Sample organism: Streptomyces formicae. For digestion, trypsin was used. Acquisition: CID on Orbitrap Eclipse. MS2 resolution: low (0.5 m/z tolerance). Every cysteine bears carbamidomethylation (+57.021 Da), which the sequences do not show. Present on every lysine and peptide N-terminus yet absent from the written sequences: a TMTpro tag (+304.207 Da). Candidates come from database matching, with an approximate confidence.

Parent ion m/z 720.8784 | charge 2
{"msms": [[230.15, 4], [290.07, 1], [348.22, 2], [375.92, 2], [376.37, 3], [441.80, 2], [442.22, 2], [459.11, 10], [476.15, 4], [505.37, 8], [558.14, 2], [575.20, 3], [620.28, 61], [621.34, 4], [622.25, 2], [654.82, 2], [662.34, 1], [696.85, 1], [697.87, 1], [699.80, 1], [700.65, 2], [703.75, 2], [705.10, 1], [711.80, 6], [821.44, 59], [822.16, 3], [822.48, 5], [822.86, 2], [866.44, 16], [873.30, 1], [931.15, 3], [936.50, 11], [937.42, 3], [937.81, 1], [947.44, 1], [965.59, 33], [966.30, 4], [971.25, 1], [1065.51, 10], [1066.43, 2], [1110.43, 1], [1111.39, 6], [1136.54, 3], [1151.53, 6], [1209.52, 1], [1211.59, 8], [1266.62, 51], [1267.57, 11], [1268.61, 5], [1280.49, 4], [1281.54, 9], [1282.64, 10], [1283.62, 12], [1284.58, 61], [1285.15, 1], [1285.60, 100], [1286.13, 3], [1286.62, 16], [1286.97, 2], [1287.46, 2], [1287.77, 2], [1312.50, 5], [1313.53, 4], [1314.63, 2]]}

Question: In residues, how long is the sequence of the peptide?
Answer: Peptide length = 9 residues.

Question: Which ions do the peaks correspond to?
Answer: 476.15 [y3 +WDR]; 575.20 [y4 +V]; 821.44 [y6 +VF]; 936.50 [y7 +D]; 1065.51 [y8 +E]; 376.37 [b1 +A]; 505.37 [b2 +E]; 620.28 [b3 +D]; 866.44 [b5 +VF]; 965.59 [b6 +V]; 1151.53 [b7 +W]; 1266.62 [b8 +D]; 459.11 [y3-NH3]; 711.80 [precursor-H2O++]; 621.34 [b3 isotope]; 937.42 [y7 isotope]; 1066.43 [y8 isotope]; 1267.57 [b8 isotope]

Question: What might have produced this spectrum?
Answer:
1. AEDVFVWDR (0.99)

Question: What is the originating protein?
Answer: Uncharacterized protein (KY5_7900c, A0A291QMY5), residues 228 to 236.

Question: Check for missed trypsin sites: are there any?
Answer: Zero.

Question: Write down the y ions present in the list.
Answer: y3, y4, y6, y7 and y8.